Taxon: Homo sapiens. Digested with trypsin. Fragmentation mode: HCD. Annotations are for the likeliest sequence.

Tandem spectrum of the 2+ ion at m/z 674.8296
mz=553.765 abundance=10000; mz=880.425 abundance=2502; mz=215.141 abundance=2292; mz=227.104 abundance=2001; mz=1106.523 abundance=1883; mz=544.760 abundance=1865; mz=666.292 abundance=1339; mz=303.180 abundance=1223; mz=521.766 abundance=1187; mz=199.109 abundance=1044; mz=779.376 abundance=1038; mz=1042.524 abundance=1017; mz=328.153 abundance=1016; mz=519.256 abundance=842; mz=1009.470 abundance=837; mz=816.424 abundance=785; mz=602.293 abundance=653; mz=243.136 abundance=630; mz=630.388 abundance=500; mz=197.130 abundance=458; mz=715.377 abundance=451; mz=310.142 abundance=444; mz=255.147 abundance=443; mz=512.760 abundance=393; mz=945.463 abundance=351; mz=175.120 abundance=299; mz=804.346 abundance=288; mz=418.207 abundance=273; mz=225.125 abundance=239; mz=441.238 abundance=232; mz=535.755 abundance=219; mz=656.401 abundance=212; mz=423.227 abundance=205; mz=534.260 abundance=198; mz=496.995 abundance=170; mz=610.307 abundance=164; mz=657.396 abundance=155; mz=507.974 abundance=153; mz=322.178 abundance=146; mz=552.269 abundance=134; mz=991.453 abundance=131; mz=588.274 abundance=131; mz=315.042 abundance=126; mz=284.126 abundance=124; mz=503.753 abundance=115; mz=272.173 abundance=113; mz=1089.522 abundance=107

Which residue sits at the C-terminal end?
Arginine (R)

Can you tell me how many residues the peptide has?
Number of residues: 12.

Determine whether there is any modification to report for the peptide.
Yep: oxidation on M7.

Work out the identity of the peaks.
{"y1 +R": 175.120, "y3 +GA": 303.180, "y4 +D": 418.207, "y5 +T": 519.256, "y6 +M(ox)": 666.292, "y7 +L": 779.376, "y8 +T": 880.425, "y9 +E": 1009.470, "y10 +P": 1106.523, "y10²⁺": 553.765, "y11²⁺ +L": 610.307, "b2 +EL": 243.136, "y6-CH4SO": 602.293, "y7-CH4SO": 715.377, "y8-CH4SO": 816.424, "y9-H2O": 991.453, "y10-CH4SO": 1042.524, "y10-CH4SO²⁺": 521.766, "y10-H2O²⁺": 544.760, "b2-H2O": 225.125, "b3-H2O": 322.178, "b5-H2O": 552.269, "a2": 215.141, "int PE-CO": 199.109, "int PE": 227.104, "int PET-H2O": 310.142, "int PET": 328.153, "int LPET": 441.238, "int PETLM(ox)": 588.274}

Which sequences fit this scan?
ELPETLM(ox)TDGAR
Assignment confidence: confident, 99%

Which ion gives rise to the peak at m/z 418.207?
That's y4 at m/z 418.207, in other words the last 4 residues (DGAR), charge 1+.